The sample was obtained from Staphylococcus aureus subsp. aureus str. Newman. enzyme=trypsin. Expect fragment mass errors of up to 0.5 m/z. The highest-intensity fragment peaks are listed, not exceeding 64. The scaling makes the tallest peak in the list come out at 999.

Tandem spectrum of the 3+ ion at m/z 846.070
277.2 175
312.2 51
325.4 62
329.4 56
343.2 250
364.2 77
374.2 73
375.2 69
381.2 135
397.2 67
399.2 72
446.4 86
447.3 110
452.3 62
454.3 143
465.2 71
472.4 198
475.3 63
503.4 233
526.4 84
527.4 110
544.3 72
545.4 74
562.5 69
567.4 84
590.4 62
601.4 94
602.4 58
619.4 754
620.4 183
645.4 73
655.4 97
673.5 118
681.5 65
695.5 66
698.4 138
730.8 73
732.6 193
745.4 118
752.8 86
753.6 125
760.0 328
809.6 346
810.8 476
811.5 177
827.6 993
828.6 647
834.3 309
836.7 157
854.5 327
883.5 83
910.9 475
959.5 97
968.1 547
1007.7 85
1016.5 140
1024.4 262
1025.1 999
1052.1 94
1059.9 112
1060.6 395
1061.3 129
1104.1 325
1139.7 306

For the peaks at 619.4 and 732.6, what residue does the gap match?
Gap of 113.2 observed, consistent with residue mass 113.1 for leucine or isoleucine (L/I).

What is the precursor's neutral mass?
Computed: 2535.188 Da. Method: (m/z − 1.00728) × 3.

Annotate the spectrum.
619.4 y5 | 732.6 y6 | 1060.6 y9 | 753.6 y13++ | 810.8 y14++ | 854.5 y15++ | 910.9 y16++ | 968.1 y17++ | 1025.1 y18++ | 1104.1 y20++ | 1139.7 y21++ | 312.2 b3-H2O | 399.2 b4-H2O | 698.4 b7-H2O | 601.4 y5-H2O or b12-H2O++ | 620.4 y5 isotope

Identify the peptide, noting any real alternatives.
EEASANNLSDTSQEAQEIQEAK[Label:13C(6)15N(2)]K[Label:13C(6)15N(2)]
Confidence: confident, 99%
Alternative assignments: n/a

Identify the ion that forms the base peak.
For m/z 1025.1, the assignment is y18++: the last 18 residues (NNLSDTSQEAQEIQEAKK), charge 2+.

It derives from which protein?
Uncharacterized protein (NWMN_1631, A0A0H3KH29), residues 162 to 184.

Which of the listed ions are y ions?
y5, y6, y9, y13, y14, y15, y16, y17, y18, y20 and y21.